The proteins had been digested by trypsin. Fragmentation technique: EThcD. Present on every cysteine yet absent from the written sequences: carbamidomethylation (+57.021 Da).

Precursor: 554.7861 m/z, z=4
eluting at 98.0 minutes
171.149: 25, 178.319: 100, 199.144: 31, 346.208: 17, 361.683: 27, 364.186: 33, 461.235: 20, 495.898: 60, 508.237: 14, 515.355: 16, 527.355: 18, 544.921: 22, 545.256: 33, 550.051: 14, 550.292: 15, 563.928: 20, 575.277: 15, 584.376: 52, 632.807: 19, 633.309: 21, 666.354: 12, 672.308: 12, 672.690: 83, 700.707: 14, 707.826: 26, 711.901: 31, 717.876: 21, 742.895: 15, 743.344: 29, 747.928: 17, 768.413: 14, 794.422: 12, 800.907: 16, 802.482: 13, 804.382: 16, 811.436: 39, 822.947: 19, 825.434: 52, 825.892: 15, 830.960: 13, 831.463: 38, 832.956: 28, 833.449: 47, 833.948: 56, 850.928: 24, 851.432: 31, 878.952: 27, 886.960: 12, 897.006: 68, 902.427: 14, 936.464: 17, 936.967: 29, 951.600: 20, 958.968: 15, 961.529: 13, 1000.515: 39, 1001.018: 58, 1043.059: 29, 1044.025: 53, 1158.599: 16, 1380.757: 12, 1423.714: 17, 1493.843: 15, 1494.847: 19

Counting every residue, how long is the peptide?
Peptide length = 23 residues.

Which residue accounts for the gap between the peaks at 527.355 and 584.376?
Observed 57.021, residue mass 57.021, matched to glycine (G).

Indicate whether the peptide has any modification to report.
Negative.

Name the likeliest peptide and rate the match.
AEKDNASADIGDVGAAFGPIAVK
ID confidence: 0.99

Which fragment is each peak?
672.69 y21(3+); 1001.02 z21(2+) 13C; 1044.03 c22(2+); 584.38 y6; 1000.52 z21(2+); 545.26 c11(2+); 936.97 z20(2+) 13C; 743.34 b16(2+); 878.95 z19(2+); 707.83 b15(2+); 461.24 c4; 527.36 y5; 346.21 c3; 936.46 z20(2+); 804.38 c8; 958.97 c20(2+); 575.28 c5; 742.90 z16(2+); 902.43 c19(2+); 508.24 b10(2+); 802.48 y8; 672.31 b14(2+); 886.96 y19(2+); 794.42 y17(2+)